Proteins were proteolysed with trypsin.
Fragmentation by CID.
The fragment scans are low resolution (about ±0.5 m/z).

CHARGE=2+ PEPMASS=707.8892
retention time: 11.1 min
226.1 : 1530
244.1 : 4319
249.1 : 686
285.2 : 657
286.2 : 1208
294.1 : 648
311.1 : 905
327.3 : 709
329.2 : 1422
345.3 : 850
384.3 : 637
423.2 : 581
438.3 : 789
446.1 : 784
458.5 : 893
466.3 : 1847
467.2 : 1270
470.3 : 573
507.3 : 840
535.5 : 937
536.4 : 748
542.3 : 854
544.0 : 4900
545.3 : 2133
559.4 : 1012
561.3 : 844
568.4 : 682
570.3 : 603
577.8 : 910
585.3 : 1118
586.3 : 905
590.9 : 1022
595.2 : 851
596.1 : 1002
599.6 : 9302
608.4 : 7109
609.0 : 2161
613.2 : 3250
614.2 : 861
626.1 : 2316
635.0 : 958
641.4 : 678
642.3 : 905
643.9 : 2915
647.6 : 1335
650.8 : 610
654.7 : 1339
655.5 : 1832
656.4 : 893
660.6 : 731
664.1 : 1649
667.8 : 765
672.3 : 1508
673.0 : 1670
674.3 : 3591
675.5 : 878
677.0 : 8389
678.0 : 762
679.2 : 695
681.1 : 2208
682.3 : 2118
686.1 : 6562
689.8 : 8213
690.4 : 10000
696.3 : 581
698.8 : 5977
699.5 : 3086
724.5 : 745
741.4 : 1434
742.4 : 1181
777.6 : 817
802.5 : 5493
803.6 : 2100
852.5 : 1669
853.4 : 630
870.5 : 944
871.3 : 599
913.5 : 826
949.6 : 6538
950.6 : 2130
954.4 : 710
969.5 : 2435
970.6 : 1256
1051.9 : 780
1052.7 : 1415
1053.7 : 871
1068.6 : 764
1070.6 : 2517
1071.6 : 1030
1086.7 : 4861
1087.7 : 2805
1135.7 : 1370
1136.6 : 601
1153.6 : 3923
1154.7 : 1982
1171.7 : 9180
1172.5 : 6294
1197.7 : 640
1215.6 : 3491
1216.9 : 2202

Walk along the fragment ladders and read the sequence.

The precursor's neutral mass is 1413.764 Da, given m/z 707.8892 and charge 2+.

y-ion series, C-terminus onward, starting at 19.018 (water plus a proton):
y2 244.1: +225.1 = a gap (could be K/Q + P, in either order)
y3 345.3: +101.2 = T
y5 545.3: +200.0 = a gap (could be A + E, or L/I + S, or T + V, in either order)
y6 674.3: +129.0 = E
y7 802.5: +128.2 = K/Q
y8 949.6: +147.1 = F
y9 1086.7: +137.1 = H
y10 1215.6: +128.9 = E
Remaining mass between the last y ion and MH+: 199.2 = a gap (could be A + K/Q, in either order)

b series (read from the N-terminus; start 1.007, a proton):
b ion 329.2: +328.2 = an open gap
b ion 466.3: +137.1 = H
b ion 613.2: +146.9 = F
b ion 741.4: +128.2 = K/Q
b ion 870.5: +129.1 = E
b ion 969.5: +99.0 = V
b ion 1070.6: +101.1 = T
b ion 1171.7: +101.1 = T
What is left from the last b ion to MH+ less water: 225.1 = a gap (could be K/Q + P, in either order)

Putting the steps together: [gap 199.2]EHF(K/Q)EVTT[gap 225.1]. This is not a full sequence.

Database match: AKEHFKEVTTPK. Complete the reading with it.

- AK: calculated 199.132, observed 199.2
- PK: calculated 225.148, observed 225.1
Whole peptide: calculated 1413.762 Da, measured 1413.764.

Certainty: 99%
Fragment annotation: {"y2-H2O": 226.1, "y2": 244.1, "b3-H2O": 311.1, "y3-H2O": 327.3, "b3": 329.2, "y3": 345.3, "a4": 438.3, "b4": 466.3, "y9²⁺": 544.0, "y5": 545.3, "a5": 585.3, "b5-H2O": 595.2, "y10²⁺": 608.4, "b5": 613.2, "b5 iso1": 614.2, "y11²⁺": 672.3, "y6": 674.3, "y6 iso1": 675.5, "parent-H2O²⁺": 698.8, "b6-NH3": 724.5, "b6": 741.4, "y7": 802.5, "y7 iso1": 803.6, "b7-H2O": 852.5, "b7": 870.5, "b7 iso1": 871.3, "y8": 949.6, "y8 iso1": 950.6, "b8": 969.5, "b8 iso1": 970.6, "y9-H2O": 1068.6, "b9": 1070.6, "b9 iso1": 1071.6, "y9": 1086.7, "y9 iso1": 1087.7, "b10-H2O": 1153.6, "b10-H2O iso1": 1154.7, "b10": 1171.7, "b10 iso1": 1172.5, "y10-H2O": 1197.7, "y10": 1215.6}